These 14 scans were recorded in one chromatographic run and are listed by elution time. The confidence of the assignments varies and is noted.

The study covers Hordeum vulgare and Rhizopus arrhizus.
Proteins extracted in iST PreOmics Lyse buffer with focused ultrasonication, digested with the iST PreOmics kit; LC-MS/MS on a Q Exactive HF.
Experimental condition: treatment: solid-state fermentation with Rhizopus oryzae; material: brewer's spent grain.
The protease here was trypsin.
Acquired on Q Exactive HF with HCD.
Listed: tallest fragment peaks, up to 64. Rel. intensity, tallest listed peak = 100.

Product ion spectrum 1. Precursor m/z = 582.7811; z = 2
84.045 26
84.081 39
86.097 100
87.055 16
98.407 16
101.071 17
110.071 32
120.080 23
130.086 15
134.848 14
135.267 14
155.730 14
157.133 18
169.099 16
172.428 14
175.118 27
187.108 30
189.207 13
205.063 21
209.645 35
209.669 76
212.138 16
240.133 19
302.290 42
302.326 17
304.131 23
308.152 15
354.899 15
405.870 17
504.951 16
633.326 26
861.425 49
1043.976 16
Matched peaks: immonium E-H2O = 84.045 | immonium L/I = 86.097 | y1 = 175.118 | b2 = 205.063 | b3-CH4SO = 240.133 | b3 = 304.131 | y7 = 861.425
Likeliest peptide: M[Oxidation]GVDLTVEER
Reliability: 90%
Matched intensity: 31% | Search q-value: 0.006

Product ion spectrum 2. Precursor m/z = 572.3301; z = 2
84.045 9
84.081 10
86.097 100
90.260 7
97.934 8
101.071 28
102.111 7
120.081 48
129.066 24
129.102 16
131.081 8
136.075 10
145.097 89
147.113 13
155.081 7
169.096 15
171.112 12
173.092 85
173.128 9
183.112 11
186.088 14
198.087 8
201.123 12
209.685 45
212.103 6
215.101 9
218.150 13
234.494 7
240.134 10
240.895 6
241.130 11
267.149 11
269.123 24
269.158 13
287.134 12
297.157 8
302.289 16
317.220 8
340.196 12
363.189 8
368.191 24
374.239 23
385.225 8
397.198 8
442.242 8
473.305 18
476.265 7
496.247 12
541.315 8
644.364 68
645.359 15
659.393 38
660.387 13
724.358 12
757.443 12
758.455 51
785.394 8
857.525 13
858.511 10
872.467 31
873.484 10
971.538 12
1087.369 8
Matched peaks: immonium K-NH3 = 84.081 | a2 = 101.071 | b2 = 129.066 | y1-H2O = 129.102 | y1 = 147.113 | b3 = 186.088 | y2-NH3 = 201.123 | y2 = 218.150 | b4-H2O = 269.123 | b4 = 287.134 | y3 = 317.220 | b5-H2O = 368.191 | y4 = 374.239 | internal-VVW = 385.225 | internal-VWVG = 442.242 | y5 = 473.305 | y6 = 659.393 | y7 = 758.455 | y8 = 857.525
Likeliest peptide: AGGTVVWVGVAK
Reliability: 99%
Matched intensity: 30% | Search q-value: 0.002

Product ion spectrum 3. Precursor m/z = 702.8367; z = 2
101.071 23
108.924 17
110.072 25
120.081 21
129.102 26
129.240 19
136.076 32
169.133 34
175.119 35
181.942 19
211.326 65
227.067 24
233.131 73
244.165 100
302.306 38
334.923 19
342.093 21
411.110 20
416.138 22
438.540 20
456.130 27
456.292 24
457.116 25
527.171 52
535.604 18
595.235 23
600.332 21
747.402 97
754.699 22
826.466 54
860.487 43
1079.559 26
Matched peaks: immonium F = 120.081 | y1-H2O = 129.102 | b2-H2O = 227.067 | y2 = 244.165 | b3-H2O = 342.093 | internal-DDNA = 416.138 | b4-H2O = 456.130 | b4-NH3 = 457.116 | b5-H2O = 527.171 | y6 = 600.332 | y7 = 747.402 | y8 = 860.487
Likeliest peptide: EDDNAIFVEGAPK
Reliability: 90%
Matched intensity: 44% | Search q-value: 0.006

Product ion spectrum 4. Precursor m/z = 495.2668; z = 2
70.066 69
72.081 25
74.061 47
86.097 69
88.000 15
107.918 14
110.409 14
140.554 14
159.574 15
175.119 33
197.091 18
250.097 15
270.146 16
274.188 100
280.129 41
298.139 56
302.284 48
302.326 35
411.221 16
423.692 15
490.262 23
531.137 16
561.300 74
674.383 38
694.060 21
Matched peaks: immonium V = 72.081 | immonium T = 74.061 | immonium L/I = 86.097 | y1 = 175.119 | b2-H2O = 197.091 | y2 = 274.188 | b3-H2O = 298.139 | b4-H2O = 411.221 | y4 = 490.262 | y5 = 561.300 | y6 = 674.383
Likeliest peptide: [Acetyl]-ATTLATDVR
Reliability: 99%
Matched intensity: 59% | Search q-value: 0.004 | Protein match: Serpin-Z4 (PAZ1, P06293) | Position in protein: 2-10

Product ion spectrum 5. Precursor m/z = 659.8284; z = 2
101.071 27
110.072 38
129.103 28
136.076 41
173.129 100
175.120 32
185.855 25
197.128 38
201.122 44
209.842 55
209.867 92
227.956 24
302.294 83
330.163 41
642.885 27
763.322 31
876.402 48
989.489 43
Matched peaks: a2 = 173.129 | y1 = 175.120 | b2 = 201.122 | b3 = 330.163 | y7 = 763.322 | y8 = 876.402 | y9 = 989.489
Likeliest peptide: SIEILDTDAEGR
Reliability: 90%
Matched intensity: 41% | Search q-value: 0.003

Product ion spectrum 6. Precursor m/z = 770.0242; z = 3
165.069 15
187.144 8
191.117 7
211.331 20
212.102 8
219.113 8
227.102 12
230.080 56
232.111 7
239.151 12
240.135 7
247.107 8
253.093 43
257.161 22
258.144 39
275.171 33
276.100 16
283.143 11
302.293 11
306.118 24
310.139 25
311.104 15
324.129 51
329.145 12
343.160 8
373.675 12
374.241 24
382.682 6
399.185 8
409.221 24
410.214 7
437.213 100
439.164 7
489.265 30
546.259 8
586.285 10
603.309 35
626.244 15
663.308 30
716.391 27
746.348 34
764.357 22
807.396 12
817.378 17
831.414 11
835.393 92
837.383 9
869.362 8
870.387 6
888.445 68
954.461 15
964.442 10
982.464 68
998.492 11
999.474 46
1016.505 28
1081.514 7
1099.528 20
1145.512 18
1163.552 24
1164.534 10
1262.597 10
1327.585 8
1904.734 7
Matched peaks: b4²⁺ = 219.113 | internal-PE = 227.102 | b2 = 253.093 | y2-H2O = 257.161 | y2-NH3 = 258.144 | y2 = 275.171 | internal-M[Oxidation]Q = 276.100 | b3-H2O = 306.118 | internal-YM[Oxidation] = 311.104 | b3 = 324.129 | internal-NDV = 329.145 | internal-DIN = 343.160 | b7-H2O²⁺ = 373.675 | y3 = 374.241 | b7²⁺ = 382.682 | internal-PETA = 399.185 | a4 = 409.221 | b4 = 437.213 | internal-YM[Oxidation]Q = 439.164 | y4 = 489.265 | y5-NH3 = 586.285 | y5 = 603.309 | b6 = 663.308 | y6 = 716.391 | b7-H2O = 746.348 | b7 = 764.357 | a8 = 807.396 | b8-H2O = 817.378 | y7 = 831.414 | b8 = 835.393 | y8 = 888.445 | a9 = 954.461 | b9-H2O = 964.442 | b9 = 982.464 | y9-H2O = 998.492 | y9-NH3 = 999.474 | y9 = 1016.505 | b10 = 1145.512 | y11-CH4SO = 1262.597
Likeliest peptide: HDALPETAFYM[Oxidation]QGDINDVQK
Reliability: 99%
Matched intensity: 77% | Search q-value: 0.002

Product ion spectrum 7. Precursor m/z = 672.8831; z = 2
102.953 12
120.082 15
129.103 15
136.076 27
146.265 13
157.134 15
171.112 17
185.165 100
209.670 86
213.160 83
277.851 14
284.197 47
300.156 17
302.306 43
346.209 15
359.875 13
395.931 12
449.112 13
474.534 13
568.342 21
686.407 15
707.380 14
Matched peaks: y1-H2O = 129.103 | internal-VA = 171.112 | a2 = 185.165 | b2 = 213.160 | b3 = 284.197 | internal-ALD = 300.156 | y4 = 346.209 | y8 = 686.407
Likeliest peptide: LVALDM[Oxidation]GALVAGAK
Reliability: 90%
Matched intensity: 50% | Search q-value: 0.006

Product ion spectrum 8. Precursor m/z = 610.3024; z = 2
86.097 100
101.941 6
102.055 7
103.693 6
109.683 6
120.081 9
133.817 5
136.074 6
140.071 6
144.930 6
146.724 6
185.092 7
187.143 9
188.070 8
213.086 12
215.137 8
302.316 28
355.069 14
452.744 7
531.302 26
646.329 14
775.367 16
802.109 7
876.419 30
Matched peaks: immonium L/I = 86.097 | a1 = 102.055 | internal-TI-CO = 187.143 | b2-H2O = 213.086 | internal-TI = 215.137 | y4 = 531.302 | y5 = 646.329 | y6 = 775.367 | y7 = 876.419
Likeliest peptide: ETITEDGWLR
Reliability: 90%
Matched intensity: 64% | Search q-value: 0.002

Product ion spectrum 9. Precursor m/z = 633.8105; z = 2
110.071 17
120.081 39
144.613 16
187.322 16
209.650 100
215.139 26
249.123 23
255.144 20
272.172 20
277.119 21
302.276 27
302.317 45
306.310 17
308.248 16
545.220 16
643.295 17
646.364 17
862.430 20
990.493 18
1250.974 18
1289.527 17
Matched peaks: immonium F = 120.081 | a2 = 249.123 | y2-NH3 = 255.144 | y2 = 272.172 | b2 = 277.119 | y5 = 646.364 | y7 = 862.430 | y9 = 990.493
Likeliest peptide: EFGATDFINPR
Reliability: 90%
Matched intensity: 34% | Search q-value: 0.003

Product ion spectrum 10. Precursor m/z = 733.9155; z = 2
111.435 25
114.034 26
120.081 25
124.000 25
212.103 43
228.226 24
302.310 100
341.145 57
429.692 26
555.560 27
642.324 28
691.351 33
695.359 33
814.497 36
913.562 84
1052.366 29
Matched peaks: b2 = 212.103 | b3 = 341.145 | y7 = 814.497 | y8 = 913.562
Likeliest peptide: NPENVVLLEQAIK
Reliability: 90%
Matched intensity: 35% | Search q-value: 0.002

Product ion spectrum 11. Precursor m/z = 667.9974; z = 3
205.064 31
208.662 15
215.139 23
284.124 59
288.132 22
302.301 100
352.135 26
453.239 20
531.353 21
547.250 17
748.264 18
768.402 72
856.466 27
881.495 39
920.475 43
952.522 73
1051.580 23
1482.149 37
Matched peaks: b2 = 205.064 | b3-CH4SO = 288.132 | b3 = 352.135 | y8 = 768.402 | y9 = 881.495 | y10 = 952.522 | y11 = 1051.580
Likeliest peptide: M[Oxidation]GFNDQEIVALTGGHALGR
Reliability: 90%
Matched intensity: 43% | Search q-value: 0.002

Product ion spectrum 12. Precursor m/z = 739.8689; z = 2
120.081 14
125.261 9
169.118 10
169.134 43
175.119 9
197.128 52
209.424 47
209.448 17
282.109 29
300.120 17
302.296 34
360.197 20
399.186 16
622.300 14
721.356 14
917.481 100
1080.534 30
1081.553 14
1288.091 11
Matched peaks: immonium F = 120.081 | internal-PV-CO = 169.134 | y1 = 175.119 | internal-PV = 197.128 | b3-H2O = 282.109 | b3 = 300.120 | y3 = 360.197 | b4 = 399.186 | y5 = 622.300 | y6 = 721.356 | y8 = 917.481 | y9 = 1080.534
Likeliest peptide: DSPVYPVVFDANR
Reliability: 99%
Matched intensity: 72% | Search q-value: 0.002

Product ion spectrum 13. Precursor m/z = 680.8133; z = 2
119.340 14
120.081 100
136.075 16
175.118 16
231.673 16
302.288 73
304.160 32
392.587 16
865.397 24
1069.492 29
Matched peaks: immonium F = 120.081 | y1 = 175.118 | y2 = 304.160 | y7 = 865.397 | y9 = 1069.492
Likeliest peptide: SGFGFVEFADER
Reliability: 90%
Matched intensity: 60% | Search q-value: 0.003

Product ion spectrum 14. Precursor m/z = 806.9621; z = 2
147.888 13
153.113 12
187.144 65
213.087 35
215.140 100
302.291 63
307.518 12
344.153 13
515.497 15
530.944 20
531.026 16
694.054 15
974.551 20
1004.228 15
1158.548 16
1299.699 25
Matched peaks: a2 = 187.144 | internal-PD = 213.087 | b2 = 215.140 | y10 = 974.551 | y13 = 1299.699
Likeliest peptide: TLVPDIESALGAIVSK
Reliability: 60%